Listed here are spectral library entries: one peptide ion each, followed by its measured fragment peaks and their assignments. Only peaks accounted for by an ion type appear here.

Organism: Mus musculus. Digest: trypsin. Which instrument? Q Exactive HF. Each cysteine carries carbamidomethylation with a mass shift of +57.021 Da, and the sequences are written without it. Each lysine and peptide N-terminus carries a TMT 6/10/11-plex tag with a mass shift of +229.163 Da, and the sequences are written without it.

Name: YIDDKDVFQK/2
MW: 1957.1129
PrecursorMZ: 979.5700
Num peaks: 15
230.171 999 intact tag
365.239 65 a1
376.276 192 y1
393.234 117 b1
504.336 58 y2
506.318 39 b2
604.833 45 b6^2+
611.883 62 y6^2+
621.346 107 b3
651.405 74 y3
736.373 93 b4
750.473 100 y4
865.500 34 y5
1208.660 121 b6
1222.759 33 y6
Match probability: 99%